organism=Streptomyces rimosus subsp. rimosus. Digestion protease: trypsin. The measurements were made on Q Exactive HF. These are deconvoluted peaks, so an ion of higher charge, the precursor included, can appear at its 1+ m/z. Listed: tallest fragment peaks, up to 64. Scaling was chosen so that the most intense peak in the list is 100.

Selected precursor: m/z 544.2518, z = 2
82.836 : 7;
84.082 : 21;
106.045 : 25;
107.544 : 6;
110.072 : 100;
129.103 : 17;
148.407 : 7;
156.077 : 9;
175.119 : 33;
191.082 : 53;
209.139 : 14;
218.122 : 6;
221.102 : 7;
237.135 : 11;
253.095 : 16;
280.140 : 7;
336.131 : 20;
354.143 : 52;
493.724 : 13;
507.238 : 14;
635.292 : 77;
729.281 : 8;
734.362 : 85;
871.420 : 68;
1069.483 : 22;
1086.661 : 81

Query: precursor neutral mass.
With 1.00728 as the proton mass, (m/z − 1.00728) × 2 = 1086.489 Da.

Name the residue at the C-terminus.
Arginine, symbol R.

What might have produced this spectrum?
TDHVQC(+57.02)TAR
Match probability: 99%

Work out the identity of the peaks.
immonium H (110.07), y1 (175.12), internal HV-CO (209.14), internal HV (237.14), internal DH (253.10), b3-H2O (336.13), b3 (354.14), y8^2 (493.72), y4 (507.24), y5 (635.29), y6 (734.36), y7 (871.42)

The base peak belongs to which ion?
Ion: immonium H. m/z: 110.072. Corresponds to the immonium ion of histidine.

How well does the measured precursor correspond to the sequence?
Error +1.3 ppm vs. calculated m/z 544.2511.